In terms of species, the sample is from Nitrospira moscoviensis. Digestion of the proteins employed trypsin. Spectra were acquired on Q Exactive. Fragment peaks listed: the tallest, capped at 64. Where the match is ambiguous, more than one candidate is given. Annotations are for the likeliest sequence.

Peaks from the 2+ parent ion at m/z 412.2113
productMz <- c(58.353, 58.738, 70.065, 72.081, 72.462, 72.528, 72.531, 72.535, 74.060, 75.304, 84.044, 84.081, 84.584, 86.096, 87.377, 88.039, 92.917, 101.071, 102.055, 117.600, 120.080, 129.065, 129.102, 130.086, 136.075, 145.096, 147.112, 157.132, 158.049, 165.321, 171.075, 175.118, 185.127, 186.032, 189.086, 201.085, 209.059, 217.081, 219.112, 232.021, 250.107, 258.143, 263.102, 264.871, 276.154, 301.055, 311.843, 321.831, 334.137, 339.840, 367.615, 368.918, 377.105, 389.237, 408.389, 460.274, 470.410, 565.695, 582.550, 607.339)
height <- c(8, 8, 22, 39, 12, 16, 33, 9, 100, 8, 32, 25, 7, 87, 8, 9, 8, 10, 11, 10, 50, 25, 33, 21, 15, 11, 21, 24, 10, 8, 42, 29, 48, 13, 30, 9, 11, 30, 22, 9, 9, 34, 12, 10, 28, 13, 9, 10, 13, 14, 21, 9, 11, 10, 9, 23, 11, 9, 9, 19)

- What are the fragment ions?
  147.112: y1, 276.154: y2, 389.237: y3, 460.274: y4, 607.339: y5, 217.081: b2, 129.102: y1-18, 130.086: y1-17, 258.143: y2-18, 74.060: a1, 189.086: a2, 334.137: int. DFA, 84.044: immonium E-18, 84.081: immonium K-17, 86.096: immonium L/I, 88.039: immonium D, 102.055: immonium E, 120.080: immonium F

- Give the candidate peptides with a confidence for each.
  TDFAIEK [firm]

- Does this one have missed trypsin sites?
  None present.

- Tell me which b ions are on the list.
  b2.

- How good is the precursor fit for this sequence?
  theoretical_mz=412.2134; error=-5.2 ppm.